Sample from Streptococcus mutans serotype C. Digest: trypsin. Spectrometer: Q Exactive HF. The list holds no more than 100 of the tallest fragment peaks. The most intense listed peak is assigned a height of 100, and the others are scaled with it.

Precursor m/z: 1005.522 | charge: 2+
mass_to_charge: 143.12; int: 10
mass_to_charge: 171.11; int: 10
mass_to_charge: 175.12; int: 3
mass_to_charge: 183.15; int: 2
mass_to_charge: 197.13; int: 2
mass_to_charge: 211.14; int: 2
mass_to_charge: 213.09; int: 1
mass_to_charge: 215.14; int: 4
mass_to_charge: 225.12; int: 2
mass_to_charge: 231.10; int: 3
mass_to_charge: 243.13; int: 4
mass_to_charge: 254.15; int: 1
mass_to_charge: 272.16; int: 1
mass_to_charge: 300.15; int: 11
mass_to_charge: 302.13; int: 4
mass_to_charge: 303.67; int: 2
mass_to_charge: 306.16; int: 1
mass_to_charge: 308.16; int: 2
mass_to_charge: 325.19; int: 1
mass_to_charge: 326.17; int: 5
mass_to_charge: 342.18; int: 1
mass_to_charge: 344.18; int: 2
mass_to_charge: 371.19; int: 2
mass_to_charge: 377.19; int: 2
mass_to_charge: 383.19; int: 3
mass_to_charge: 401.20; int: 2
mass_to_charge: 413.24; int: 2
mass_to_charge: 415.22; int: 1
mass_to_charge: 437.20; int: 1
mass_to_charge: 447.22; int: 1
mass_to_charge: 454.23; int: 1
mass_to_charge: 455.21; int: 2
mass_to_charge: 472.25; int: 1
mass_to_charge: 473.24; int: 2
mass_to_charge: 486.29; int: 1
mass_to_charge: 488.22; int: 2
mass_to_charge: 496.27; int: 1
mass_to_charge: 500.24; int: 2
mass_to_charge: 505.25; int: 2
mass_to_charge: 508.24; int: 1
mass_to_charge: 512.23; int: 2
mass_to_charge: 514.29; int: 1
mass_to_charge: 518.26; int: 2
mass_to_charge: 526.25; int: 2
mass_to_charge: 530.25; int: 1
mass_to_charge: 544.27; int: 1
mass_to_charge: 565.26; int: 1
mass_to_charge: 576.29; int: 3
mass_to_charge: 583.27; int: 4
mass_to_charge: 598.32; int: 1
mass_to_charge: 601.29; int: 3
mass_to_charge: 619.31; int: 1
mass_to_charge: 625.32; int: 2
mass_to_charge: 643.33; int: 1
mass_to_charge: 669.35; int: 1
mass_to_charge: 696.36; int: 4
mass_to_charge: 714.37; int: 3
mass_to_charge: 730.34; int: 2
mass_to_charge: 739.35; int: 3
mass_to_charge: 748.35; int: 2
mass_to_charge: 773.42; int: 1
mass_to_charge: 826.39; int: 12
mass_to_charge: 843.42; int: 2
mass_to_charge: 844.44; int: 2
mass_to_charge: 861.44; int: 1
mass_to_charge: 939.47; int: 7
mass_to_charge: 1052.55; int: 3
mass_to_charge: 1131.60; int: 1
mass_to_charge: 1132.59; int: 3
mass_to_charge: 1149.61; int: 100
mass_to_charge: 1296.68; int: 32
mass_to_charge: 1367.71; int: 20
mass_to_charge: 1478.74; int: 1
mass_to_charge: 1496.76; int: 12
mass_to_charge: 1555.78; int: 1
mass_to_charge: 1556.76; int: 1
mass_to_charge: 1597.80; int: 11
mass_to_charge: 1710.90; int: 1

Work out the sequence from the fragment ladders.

From precursor m/z 1005.522 and charge 2+, the neutral mass comes to 2009.029 Da.

y ions read from the C-terminal end; the starting point is water plus a proton (19.018):
y1 175.12: +156.10 = R
y2 306.16: +131.04 = M
y3 377.19: +71.03 = A
y4 505.25: +128.06 = Q
y5 576.29: +71.04 = A
y6 739.35: +163.06 = Y
y7 826.39: +87.04 = S
y8 939.47: +113.08 = L/I
y9 1052.55: +113.08 = L/I
y10 1149.61: +97.06 = P
y11 1296.68: +147.07 = F
y12 1367.71: +71.03 = A
y13 1496.76: +129.05 = E
y14 1597.80: +101.04 = T
From: last y ion; to: whole peptide (MH+); difference: 412.24 = unidentified residues

b ions in order from the N-terminus, measured from a proton (1.007):
b2 171.11: +170.10 = a gap that may be A + V, or G + L/I (this step gives no order)
b3 300.15: +129.04 = E
b4 413.24: +113.09 = L/I
b5 514.29: +101.05 = T
b6 643.33: +129.04 = E
b7 714.37: +71.04 = A
b8 861.44: +147.07 = F

Putting the steps together: [gap 170.10]ELTEAFPLLSYAQAMR. This is not a full sequence. L is written for L/I.

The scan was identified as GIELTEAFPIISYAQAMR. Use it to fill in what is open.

Gap 170.10 -> GI (170.106)
Its calculated mass is 2009.029 Da, and the precursor gives 2009.029.

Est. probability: 99%
Peak annotations:
175.12  y1
306.16  y2
377.19  y3
505.25  y4
576.29  y5
739.35  y6
826.39  y7
939.47  y8
1052.55  y9
1149.61  y10
1296.68  y11
1367.71  y12
1496.76  y13
1597.80  y14
171.11  b2
300.15  b3
413.24  b4
514.29  b5
643.33  b6
714.37  b7
861.44  b8
1131.60  y10-H2O
1132.59  y10-NH3
1478.74  y13-H2O
496.27  b5-H2O
625.32  b6-H2O
696.36  b7-H2O
843.42  b8-H2O
143.12  a2
272.16  a3
486.29  a5
183.15  int PI-CO
197.13  int LT-H2O
211.14  int PI
213.09  int TE-H2O
215.14  int LT
225.12  int IE-H2O
231.10  int TE
243.13  int IE
302.13  int TEA
326.17  int ELT-H2O
344.18  int ELT